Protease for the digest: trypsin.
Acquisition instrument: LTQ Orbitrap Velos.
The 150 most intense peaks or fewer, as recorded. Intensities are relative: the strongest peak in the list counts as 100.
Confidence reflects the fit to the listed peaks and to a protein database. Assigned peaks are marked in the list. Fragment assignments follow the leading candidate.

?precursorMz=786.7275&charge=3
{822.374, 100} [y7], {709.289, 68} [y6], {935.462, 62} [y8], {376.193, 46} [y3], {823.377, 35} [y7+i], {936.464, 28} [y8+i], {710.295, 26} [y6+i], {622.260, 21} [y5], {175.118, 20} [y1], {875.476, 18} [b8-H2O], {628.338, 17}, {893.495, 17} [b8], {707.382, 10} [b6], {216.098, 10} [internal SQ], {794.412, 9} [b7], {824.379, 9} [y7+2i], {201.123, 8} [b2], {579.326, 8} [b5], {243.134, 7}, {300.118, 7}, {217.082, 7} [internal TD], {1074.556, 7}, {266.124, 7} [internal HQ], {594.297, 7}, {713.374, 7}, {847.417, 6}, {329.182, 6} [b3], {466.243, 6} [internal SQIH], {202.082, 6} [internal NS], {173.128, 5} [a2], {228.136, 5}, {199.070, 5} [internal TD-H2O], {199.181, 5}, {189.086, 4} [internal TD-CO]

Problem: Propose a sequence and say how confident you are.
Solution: ISQIHQSVTDTNVILSMDNSR
Match confidence: 99%
Also possible: nothing close